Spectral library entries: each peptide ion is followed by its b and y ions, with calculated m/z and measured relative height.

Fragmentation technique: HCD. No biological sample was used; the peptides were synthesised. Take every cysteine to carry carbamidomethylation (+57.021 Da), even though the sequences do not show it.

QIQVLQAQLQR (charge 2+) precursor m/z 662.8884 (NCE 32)
-----
1196.711  3 "y10+"
1083.627  79 "y9+"
955.568  57 "y8+"
856.500  100 "y7+"
781.457  1 "b7+"
743.416  71 "y6+"
615.357  46 "y5+"
582.361  2 "b5+"
544.320  18 "y4+"
469.277  7 "b4+"
428.754  1 "y7++"
416.262  11 "y3+"
372.212  1 "y6++"
370.208  20 "b3+"
303.178  10 "y2+"
242.150  28 "b2+"
175.119  13 "y1+"
-----

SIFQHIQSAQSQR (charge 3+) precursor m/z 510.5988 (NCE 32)
-----
1054.539  30 "y9+"
1012.521  1 "b9+"
941.484  2 "b8+"
917.480  51 "y8+"
854.452  1 "b7+"
804.396  84 "y7+"
726.393  3 "b6+"
721.879  3 "y12++"
678.339  2 "b12++"
676.337  53 "y6+"
665.337  96 "y11++"
614.309  1 "b11++"
613.309  4 "b5+"
591.802  7 "y10++"
589.305  20 "y5+"
527.773  100 "y9++"
518.268  28 "y4+"
459.244  1 "y8++"
390.210  25 "y3+"
348.192  1 "b3+"
303.178  5 "y2+"
259.638  1 "y4++"
201.123  38 "b2+"
175.119  13 "y1+"
-----

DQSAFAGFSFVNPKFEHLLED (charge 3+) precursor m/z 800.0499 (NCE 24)
-----
1127.573  11 "y9+"
1078.028  100 "y19++"
1034.512  33 "y18++"
998.994  80 "y17++"
925.460  79 "y16++"
889.941  67 "y15++"
861.430  13 "y14++"
787.896  20 "y13++"
677.289  5 "b7+"
620.267  9 "b6+"
549.230  11 "b5+"
402.162  14 "b4+"
376.171  5 "y3+"
331.125  21 "b3+"
244.093  72 "b2+"
-----

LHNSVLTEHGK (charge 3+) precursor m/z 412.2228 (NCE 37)
-----
684.367  44 "y6+"
571.283  100 "y5+"
392.222  21 "y7++"
342.687  24 "y6++"
286.145  66 "y5++"
276.150  11 "b5++"
251.150  50 "b2+"
204.134  11 "y2+"
147.113  73 "y1+"
-----

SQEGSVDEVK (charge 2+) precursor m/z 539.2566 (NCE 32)
-----
862.415  100 "y8+"
733.373  67 "y7+"
676.351  8 "y6+"
589.319  10 "y5+"
490.251  18 "y4+"
375.224  9 "y3+"
345.140  10 "b3+"
246.181  21 "y2+"
216.098  92 "b2+"
147.113  26 "y1+"
-----